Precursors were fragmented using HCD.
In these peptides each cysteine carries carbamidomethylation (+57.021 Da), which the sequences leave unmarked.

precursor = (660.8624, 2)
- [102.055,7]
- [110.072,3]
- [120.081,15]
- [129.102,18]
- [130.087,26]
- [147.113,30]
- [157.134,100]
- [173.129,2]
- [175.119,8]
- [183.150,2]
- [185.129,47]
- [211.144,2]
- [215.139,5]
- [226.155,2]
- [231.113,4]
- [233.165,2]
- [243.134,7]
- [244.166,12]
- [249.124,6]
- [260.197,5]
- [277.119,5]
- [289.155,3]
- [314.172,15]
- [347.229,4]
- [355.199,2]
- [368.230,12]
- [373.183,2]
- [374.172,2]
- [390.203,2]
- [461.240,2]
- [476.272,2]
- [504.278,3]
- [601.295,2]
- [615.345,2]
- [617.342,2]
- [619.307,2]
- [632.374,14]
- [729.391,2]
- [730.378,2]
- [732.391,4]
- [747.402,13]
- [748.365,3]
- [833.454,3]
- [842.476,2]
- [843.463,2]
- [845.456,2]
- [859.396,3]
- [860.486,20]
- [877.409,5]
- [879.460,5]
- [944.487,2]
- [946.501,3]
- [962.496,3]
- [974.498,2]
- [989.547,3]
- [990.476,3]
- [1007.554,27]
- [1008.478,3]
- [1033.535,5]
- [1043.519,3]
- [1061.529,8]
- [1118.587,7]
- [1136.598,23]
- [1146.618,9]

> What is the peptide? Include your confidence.
ALEFLDRESIK (99%)

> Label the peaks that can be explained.
- a2, 157.134
- b2, 185.129
- y1, 147.113
- y8, 1007.554
- y1-17, 130.087
- y9, 1136.598
- y7, 860.486
- y1-18, 129.102
- immonium F, 120.081
- b3, 314.172
- y5, 632.374
- y6, 747.402
- b9, 1061.529
- internal-LE, 243.134
- immonium E, 102.055
- y9-18, 1118.587
- internal-EF-28, 249.124
- internal-LE-28, 215.139
- a9, 1033.535
- y2, 260.197
- internal-EF, 277.119
- y3, 347.229
- b9-18, 1043.519
- y8-18, 989.547
- y8(2+), 504.278
- a8, 946.501
- y7-18, 842.476
- y7-17, 843.463
- b7, 845.456
- y6-17, 730.378
- y4, 476.272
- b4, 461.240
- b8, 974.498
- internal-LEF, 390.203
- y5-17, 615.345
- y6-18, 729.391
- internal-RES, 373.183

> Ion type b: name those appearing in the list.
b2, b3, b4, b7, b8 and b9.